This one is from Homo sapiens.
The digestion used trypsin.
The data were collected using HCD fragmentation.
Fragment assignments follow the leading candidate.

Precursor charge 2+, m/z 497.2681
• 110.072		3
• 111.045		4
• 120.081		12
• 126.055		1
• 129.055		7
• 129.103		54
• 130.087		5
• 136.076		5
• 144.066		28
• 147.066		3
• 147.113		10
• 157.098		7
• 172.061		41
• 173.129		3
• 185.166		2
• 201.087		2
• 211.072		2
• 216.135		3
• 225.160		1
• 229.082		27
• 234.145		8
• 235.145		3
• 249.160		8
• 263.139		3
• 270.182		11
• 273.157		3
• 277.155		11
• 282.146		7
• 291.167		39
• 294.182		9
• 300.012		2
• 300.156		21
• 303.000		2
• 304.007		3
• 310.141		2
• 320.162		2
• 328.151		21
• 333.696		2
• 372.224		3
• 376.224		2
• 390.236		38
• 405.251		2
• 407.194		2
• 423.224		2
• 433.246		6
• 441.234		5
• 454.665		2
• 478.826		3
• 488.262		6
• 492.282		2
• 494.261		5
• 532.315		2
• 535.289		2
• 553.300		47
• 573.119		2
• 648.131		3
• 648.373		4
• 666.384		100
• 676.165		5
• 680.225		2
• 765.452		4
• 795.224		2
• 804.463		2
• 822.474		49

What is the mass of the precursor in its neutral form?
In daltons, 992.522, from (m/z − 1.00728) × 2.

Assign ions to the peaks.
129.103 -> y1-H2O, 130.087 -> y1-NH3, 136.076 -> immonium Y, 144.066 -> a1, 147.113 -> y1, 157.098 -> int. GV, 172.061 -> b1, 201.087 -> a2, 211.072 -> b2-H2O, 216.135 -> y2-H2O, 229.082 -> b2, 234.145 -> y2, 235.145 -> int. YV-CO, 263.139 -> int. YV, 270.182 -> int. GVL, 273.157 -> y3-H2O, 277.155 -> y5++, 291.167 -> y3, 300.156 -> a3, 310.141 -> b3-H2O, 320.162 -> int. YVG, 328.151 -> b3, 333.696 -> y6++, 372.224 -> y4-H2O, 376.224 -> int. VLY, 390.236 -> y4, 407.194 -> int. YVGS, 423.224 -> b4-H2O, 433.246 -> int. GVLY, 441.234 -> b4, 488.262 -> p-H2O++, 535.289 -> y5-H2O, 553.300 -> y5, 648.373 -> y6-H2O, 666.384 -> y6, 765.452 -> y7, 804.463 -> y8-H2O, 822.474 -> y8

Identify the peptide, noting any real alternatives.
(ac)-EGVLYVGSK, high, 99%

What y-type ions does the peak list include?
y1, y2, y3, y4, y5, y6, y7 and y8.

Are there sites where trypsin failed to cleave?
Missed cleavages: none.

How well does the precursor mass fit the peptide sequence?
m/z (calc) = 497.2662; error = +3.8 ppm.